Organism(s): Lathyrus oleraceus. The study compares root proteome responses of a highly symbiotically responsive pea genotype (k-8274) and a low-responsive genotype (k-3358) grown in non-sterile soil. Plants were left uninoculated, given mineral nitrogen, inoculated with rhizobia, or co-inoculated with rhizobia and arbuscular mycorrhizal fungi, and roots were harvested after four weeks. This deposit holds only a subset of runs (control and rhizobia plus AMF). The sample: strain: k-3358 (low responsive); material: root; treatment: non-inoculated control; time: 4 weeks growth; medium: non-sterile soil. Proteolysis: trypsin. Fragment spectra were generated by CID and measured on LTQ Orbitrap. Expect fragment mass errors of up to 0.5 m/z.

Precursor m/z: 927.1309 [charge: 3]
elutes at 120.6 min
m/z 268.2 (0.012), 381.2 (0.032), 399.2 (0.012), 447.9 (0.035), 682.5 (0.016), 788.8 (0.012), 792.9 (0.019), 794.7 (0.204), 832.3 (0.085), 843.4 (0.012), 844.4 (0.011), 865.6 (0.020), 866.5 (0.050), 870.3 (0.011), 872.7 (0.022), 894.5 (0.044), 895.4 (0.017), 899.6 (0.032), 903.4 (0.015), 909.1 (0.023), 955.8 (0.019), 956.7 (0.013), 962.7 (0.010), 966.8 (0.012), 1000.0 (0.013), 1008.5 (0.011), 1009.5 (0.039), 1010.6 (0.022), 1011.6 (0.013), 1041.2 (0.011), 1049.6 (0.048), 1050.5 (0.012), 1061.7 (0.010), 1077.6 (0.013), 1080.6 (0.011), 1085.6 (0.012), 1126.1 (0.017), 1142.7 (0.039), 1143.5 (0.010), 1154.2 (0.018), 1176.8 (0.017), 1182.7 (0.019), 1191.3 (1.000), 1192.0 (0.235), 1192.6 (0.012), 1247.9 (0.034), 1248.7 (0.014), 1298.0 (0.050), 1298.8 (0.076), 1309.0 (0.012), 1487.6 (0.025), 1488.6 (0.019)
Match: AITLPGEGEIMDLMEVADPDAVHTVR, probability 0.90
Share of listed intensity explained: 63%
Protein match: Puromycin-sensitive aminopeptidase (KIW84_070865, A0A9D4ZV57)
Residues: 726-751
Species: Pisum sativum
Observed mass: 2778.371 Da
Order not fixed by the main ion series: A1-I2, G6-A17, P19-R26
Annotation: 381.2 is b4-H2O+; 447.9 is y8++; 794.7 is y22+++; 832.3 is y23+++; 894.5 is y8+; 895.4 is y8+ isotope; 1009.5 is y9+; 1010.6 is y9+ isotope; 1142.7 is y21++; 1191.3 is y22++; 1247.9 is y23++; 1298.0 is y24++